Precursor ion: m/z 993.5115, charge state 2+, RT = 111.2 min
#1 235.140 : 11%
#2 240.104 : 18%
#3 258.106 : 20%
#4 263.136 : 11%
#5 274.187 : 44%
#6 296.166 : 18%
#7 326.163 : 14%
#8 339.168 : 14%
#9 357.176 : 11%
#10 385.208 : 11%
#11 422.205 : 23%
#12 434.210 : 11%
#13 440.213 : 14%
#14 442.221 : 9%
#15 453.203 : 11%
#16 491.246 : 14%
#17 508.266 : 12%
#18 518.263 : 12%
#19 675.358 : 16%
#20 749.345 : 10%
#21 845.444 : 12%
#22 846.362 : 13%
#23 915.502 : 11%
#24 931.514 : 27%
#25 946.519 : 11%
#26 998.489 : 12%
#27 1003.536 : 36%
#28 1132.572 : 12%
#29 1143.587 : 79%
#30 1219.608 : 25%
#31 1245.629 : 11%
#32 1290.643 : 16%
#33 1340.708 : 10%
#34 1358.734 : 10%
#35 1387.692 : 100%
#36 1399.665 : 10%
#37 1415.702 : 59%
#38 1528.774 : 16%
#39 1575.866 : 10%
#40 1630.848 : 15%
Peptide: EQVTLGNTPDTTQIVDVR [high, 90%]
Modified residues: none | Elemental formula: C83H140N24O32 | Intensity explained: 36% | Bonds covered: 7 of 17 | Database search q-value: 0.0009 | Precursor neutral mass: 1985.008 Da | Order not fixed by the main ion series: E1-Q2, G6-T8, P9-D10, T11-D16, V17-R18
Fragment ions: {"b2": 258.106, "y2": 274.187, "b3-H2O": 339.168, "b3": 357.176, "b4-H2O": 440.213, "y8": 931.514, "y10": 1143.587, "y13": 1415.702, "y14": 1528.774}

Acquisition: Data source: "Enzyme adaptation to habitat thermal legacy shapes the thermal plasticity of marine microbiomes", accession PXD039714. Sample details: organism: marine sediment microbial community; material: marine sediment proteome. The proteins had been digested by trypsin. Acquisition instrument: TripleTOF 5600.